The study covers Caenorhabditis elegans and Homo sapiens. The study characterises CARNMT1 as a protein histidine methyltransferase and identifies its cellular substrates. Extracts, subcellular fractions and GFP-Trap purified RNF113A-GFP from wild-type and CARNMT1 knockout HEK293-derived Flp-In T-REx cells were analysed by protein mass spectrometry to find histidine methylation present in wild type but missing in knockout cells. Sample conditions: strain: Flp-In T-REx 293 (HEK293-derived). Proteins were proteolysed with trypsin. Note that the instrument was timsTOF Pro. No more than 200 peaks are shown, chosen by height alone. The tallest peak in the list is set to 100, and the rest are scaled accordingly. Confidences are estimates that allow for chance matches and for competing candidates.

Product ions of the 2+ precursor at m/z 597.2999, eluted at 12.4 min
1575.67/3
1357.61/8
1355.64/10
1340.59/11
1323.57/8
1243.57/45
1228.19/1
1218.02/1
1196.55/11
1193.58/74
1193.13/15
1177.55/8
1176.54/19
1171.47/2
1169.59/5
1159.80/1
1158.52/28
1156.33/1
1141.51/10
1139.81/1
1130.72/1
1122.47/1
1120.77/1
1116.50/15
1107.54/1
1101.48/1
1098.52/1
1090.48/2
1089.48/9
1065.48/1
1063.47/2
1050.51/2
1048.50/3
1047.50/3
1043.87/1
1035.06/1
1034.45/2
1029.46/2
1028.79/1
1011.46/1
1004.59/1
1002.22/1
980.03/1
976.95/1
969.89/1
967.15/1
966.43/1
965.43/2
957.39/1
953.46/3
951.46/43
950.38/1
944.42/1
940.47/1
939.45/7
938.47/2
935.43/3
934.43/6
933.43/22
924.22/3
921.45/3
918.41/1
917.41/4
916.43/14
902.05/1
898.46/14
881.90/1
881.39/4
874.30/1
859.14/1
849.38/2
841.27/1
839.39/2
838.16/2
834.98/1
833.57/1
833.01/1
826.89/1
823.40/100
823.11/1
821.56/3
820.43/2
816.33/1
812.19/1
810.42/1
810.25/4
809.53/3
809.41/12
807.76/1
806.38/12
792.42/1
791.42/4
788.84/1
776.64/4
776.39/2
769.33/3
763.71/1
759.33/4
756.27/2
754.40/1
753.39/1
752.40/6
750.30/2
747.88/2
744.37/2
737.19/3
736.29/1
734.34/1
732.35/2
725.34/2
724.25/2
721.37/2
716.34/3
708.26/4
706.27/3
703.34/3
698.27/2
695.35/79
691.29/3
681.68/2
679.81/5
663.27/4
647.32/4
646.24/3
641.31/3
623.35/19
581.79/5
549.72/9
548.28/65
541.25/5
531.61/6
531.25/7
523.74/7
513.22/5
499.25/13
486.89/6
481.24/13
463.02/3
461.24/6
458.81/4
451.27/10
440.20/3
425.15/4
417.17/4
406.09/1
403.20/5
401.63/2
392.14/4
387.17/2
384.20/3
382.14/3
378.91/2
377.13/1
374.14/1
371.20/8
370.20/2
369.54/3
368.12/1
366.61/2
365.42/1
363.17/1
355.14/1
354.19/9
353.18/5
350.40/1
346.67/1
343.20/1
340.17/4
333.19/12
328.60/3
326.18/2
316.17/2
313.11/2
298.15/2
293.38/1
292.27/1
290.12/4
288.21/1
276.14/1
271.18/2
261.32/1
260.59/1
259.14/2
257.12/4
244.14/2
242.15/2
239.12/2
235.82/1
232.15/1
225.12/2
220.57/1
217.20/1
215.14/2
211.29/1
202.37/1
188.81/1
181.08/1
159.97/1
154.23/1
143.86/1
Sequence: EIQQFSQGTR
Reliability: 0.99
Modifications: none
Elemental formula: C50H80N16O18
Calculated mass: 1192.5836 Da
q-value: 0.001
Labelled peaks:
215.14	a(2)
225.12	b(2)-H2O
259.14	y(2)-NH3
333.19	y(3)
353.18	b(3)-H2O
370.20	internal IQQ
403.20	y(7)-H2O^2
461.24	y(4)
481.24	b(4)-H2O
499.25	b(4)
531.25	y(5)-NH3
548.28	y(5)
695.35	y(6)
806.38	y(7)-NH3
823.40	y(7)
951.46	y(8)
1047.50	y(9)-NH3
1048.50	y(9)-NH3 isotope
1193.58	precursor